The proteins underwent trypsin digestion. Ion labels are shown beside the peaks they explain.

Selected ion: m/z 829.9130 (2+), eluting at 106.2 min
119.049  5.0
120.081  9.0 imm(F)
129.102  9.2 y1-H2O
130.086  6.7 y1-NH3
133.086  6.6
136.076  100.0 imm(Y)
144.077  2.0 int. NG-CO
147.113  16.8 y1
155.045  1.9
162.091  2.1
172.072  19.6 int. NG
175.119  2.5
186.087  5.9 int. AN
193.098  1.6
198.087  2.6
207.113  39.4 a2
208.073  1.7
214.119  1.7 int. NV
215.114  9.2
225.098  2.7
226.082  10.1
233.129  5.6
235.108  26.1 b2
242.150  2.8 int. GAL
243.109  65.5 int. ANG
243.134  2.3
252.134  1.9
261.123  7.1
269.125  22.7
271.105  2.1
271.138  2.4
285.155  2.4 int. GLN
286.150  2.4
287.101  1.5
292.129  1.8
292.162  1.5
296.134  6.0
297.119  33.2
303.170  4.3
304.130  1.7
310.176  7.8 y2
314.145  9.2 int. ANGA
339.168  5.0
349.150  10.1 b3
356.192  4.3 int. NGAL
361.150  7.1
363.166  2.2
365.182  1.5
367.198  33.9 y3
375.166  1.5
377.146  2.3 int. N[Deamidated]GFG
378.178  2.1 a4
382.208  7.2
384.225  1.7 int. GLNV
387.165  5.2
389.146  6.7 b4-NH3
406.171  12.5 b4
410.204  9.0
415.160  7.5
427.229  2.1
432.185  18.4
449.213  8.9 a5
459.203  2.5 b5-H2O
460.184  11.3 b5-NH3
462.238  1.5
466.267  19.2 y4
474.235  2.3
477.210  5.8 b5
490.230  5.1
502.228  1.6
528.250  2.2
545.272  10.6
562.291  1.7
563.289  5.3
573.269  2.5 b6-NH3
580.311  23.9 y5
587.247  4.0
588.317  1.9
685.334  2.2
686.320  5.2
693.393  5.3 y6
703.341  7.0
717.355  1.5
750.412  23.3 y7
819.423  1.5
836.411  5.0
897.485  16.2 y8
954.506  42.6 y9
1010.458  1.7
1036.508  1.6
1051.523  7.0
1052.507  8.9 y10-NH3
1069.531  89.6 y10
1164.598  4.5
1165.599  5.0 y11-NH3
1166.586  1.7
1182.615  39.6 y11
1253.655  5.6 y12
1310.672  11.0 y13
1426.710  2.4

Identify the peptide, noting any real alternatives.
YANGALN[Deamidated]GFGLNVGYK
Certainty: confident, 99%

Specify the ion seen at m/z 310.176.
Ion: y2. m/z: 310.176. Corresponds to the last 2 residues (YK), charge 1+.

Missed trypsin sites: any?
There are none.

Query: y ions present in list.
y1, y2, y3, y4, y5, y6, y7, y8, y9, y10, y11, y12 and y13.

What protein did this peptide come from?
Outer membrane protein (B0X41_04020, A0A2A6WMQ7, Helicobacter pylori), residues 80 to 95; it is shared, with other genes numbering 11.